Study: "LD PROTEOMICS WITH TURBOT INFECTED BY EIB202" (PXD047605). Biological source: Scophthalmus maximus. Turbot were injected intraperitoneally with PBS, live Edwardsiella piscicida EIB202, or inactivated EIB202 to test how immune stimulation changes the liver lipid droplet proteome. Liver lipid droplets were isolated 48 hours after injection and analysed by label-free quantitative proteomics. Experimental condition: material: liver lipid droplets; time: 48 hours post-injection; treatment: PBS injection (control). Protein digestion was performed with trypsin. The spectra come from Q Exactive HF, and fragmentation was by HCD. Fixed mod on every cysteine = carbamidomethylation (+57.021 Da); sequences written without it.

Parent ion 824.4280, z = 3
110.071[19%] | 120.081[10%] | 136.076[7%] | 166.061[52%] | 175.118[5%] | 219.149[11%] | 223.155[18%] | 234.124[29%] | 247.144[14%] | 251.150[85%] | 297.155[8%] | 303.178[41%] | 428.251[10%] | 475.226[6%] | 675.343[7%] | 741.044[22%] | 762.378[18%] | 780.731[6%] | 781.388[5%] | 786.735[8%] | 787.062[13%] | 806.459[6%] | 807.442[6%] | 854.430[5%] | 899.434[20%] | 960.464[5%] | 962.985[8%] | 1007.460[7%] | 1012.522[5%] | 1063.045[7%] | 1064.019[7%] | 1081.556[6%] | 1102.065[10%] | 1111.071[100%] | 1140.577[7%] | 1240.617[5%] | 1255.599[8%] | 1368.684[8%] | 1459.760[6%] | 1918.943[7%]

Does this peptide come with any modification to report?
None to report.

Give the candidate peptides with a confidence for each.
IHPAQSLQEVLDQIHSTVGDQR, secure

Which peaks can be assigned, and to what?
110.071 is imm. H, 175.118 is y1, 223.155 is a2, 251.150 is b2, 297.155 is internal-PAQ, 303.178 is y2, 475.226 is y4, 675.343 is y6, 741.044 is y20+++, 762.378 is y7, 786.735 is y21+++, 787.062 is y21+++ isotope, 854.430 is y15-NH3++, 899.434 is y8, 962.985 is y17++, 1012.522 is y9, 1102.065 is y20-H2O++, 1111.071 is y20++, 1140.577 is y10, 1255.599 is y11, 1368.684 is y12, 1459.760 is b13